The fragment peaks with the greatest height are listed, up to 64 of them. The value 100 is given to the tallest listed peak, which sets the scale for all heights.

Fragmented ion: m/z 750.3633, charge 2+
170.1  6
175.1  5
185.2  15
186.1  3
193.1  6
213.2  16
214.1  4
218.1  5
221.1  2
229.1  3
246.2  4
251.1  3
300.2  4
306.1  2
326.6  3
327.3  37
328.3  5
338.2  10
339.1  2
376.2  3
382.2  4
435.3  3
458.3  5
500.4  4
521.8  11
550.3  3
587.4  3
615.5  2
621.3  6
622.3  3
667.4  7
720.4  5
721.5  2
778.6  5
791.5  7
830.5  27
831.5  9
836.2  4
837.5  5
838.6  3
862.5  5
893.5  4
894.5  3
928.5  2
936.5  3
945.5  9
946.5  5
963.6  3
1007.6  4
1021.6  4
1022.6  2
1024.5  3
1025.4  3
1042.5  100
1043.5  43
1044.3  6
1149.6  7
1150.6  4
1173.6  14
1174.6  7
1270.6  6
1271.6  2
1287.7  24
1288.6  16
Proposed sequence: LVNMPDYSIEYR, high, 99%
PTMs: none; Mass error: -0.4 ppm; Share of listed intensity explained: 70%; Bond coverage: 8 of 11; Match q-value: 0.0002
Peak identities: 175.1 y(1) | 185.2 a(2) | 213.2 b(2) | 327.3 b(3) | 338.2 y(2) | 458.3 b(4) | 521.8 y(8)^2 | 587.4 y(9)^2 | 667.4 y(5) | 830.5 y(6) | 831.5 y(6)+i | 928.5 y(7)-NH3 | 945.5 y(7) | 946.5 y(7)+i | 1024.5 y(8)-H2O | 1042.5 y(8) | 1043.5 y(8)+i | 1173.6 y(9) | 1174.6 y(9)+i | 1270.6 y(10)-NH3 | 1271.6 y(10)-NH3+i | 1287.7 y(10) | 1288.6 y(10)+i

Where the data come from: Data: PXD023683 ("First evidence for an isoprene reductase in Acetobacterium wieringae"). Pooled cell aggregates bead-beaten, 30 kDa filter washed, FASP with DTT/iodoacetamide and trypsin; nanoLC C18 30 min gradient, Orbitrap Fusion Lumos positive ESI data-dependent acquisition, label-free. Recorded for this sample: organism: enrichment culture (Acetobacterium wieringae and Comamonas sp.); material: cells; medium: H2/bicarbonate minimal medium; treatment: no isoprene; time: 10 days. Cleaved with trypsin. How were the spectra acquired? On Orbitrap Fusion Lumos, using HCD. The fragment scans are low resolution (about ±0.5 m/z).